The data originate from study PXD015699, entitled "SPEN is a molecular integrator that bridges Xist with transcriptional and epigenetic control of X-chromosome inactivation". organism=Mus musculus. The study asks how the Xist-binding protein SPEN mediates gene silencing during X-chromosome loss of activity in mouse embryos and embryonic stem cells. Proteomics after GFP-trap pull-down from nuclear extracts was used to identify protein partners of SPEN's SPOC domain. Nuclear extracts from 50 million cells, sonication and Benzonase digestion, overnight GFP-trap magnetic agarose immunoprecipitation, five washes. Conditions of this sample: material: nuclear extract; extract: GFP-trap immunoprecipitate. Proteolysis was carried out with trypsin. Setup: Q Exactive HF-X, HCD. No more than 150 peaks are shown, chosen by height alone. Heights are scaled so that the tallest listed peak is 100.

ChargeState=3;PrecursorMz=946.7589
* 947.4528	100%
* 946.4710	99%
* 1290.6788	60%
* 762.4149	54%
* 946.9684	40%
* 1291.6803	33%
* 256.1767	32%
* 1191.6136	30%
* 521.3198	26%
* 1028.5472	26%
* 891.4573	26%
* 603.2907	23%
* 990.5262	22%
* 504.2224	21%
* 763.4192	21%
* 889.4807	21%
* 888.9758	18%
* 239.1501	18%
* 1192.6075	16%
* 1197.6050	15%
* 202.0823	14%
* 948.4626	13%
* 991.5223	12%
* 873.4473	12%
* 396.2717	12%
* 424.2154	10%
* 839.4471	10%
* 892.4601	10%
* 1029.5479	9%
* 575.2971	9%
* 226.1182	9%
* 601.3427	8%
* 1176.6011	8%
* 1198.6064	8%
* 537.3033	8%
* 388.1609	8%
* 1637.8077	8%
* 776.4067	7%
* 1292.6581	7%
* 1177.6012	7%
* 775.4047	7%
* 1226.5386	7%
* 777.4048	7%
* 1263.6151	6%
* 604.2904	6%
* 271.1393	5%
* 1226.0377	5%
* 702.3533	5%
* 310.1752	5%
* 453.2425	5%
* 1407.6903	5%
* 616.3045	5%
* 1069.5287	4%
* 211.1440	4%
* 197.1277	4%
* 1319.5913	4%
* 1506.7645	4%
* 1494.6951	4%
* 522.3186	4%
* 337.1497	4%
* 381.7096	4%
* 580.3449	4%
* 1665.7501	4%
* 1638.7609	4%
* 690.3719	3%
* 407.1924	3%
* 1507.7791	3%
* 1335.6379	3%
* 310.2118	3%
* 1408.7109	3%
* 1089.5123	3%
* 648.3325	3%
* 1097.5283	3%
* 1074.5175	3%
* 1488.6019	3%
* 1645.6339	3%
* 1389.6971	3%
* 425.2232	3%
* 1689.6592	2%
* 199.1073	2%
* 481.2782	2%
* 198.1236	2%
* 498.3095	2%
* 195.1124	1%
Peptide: SNWSNGDQHFGNSGSSWVEPQINYK
Certainty: 99%
Other contenders: n/a
Elemental formula: C124H172N36O42
Precursor mass error: +4.2 ppm
Bond coverage: 11 of 24
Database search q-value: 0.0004
Source protein: Isoform 2 of NTF2-related export protein 2 (Nxt2, Q3UNA4-2)
Location: 6-30
Peak annotations:
y2: 310.1752
y3: 424.2154
y4: 537.3033
y6: 762.4149
y6^2+: 381.7096
y7: 891.4573
y8: 990.5262
y9: 1176.6011
y12: 1407.6903
y22^2+: 1226.0377
b2: 202.0823
b3: 388.1609
b14: 1488.6019
y3-NH3: 407.1924
y5-NH3: 648.3325
y7-H2O: 873.4473
b16-NH3: 1645.6339
int. PQIN: 453.2425
int. PQINY: 616.3045
y3 13C: 425.2232
y6 13C: 763.4192
y7 13C: 892.4601
y8 13C: 991.5223
y9 13C: 1177.6012
y22^2+ 13C: 1226.5386